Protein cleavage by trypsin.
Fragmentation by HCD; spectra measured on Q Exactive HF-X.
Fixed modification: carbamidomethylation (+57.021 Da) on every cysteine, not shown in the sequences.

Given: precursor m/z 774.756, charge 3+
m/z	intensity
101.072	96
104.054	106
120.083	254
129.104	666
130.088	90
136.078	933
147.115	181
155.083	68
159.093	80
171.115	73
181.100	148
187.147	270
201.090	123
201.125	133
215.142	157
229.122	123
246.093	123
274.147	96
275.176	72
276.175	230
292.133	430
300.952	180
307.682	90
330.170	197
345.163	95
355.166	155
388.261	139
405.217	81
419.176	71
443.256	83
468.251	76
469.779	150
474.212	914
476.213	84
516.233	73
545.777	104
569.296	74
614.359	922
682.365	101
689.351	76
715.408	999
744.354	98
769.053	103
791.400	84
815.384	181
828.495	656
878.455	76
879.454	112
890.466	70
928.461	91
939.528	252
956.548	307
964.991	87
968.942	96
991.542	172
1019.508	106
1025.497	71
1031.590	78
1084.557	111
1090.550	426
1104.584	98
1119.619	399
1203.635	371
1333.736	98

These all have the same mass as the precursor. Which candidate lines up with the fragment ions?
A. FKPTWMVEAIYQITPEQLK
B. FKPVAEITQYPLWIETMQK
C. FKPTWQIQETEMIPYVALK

A

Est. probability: 0.99
Identified fragments: imm(Q) 101.072, imm(M) 104.054, imm(F) 120.083, y1-H2O 129.104, y1-NH3 130.088, imm(Y) 136.078, y1 147.115, imm(W) 159.093, int(IT-CO) 187.147, int(EA) 201.090, int(VE-CO) 201.125, int(IT) 215.142, int(VE) 229.122, b2 276.175, int(YQ) 292.133, y5²⁺ 307.682, int(PEQ) 355.166, y3 388.261, int(IYQ) 405.217, int(TWM) 419.176, int(PEQL) 468.251, y8-H2O²⁺ 469.779, int(PTWM) 516.233, b9²⁺ 545.777, y5 614.359, y6 715.408, b6 791.400, y7 828.495, b7 890.466, y8-NH3 939.528, y8 956.548, b8 1019.508, b9 1090.550, y9 1119.619, b10 1203.635